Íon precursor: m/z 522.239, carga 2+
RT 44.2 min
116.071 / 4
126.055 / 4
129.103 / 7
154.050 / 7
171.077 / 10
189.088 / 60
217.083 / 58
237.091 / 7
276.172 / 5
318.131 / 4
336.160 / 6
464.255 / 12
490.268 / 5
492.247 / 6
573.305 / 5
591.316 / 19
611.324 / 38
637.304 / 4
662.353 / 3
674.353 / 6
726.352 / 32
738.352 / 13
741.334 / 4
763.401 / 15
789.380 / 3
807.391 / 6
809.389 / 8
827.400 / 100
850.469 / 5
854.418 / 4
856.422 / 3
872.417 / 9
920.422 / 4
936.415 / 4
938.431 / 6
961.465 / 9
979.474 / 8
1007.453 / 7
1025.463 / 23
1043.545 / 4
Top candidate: SETDFKVM(ox)A (99%)
PTMs: oxidation on M8 | Intensity explained: 71% | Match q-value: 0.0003 | Protein: Pre-mRNA-splicing regulator WTAP (WTAP, Q15007) | Residues: 14-22 | Organism: Homo sapiens | Order not fixed by the main ion series: S1-E2, M8-A9
Assigned peaks: 827.40 is y7 | 189.09 is a2 | 217.08 is b2 | 611.32 is y5 | 726.35 is y6 | 763.40 is y7-64 | 464.26 is y4 | 809.39 is y7-18 | 237.09 is y2 | 492.25 is TDFK internal | 336.16 is y3 | 807.39 is b7 | 938.43 is y8-18 | 276.17 is FK internal | 490.27 is DFKV internal | 318.13 is b3 | 936.42 is b8-18 | 789.38 is b7-18 | 662.35 is y6-64

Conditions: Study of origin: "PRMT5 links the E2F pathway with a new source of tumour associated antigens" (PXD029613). The sample comes from Homo sapiens. Experimental condition: strain: HCT116; material: colon cancer cells. No digest: the peptides were measured without adding a protease. The instrument in this experiment was Orbitrap Fusion Lumos.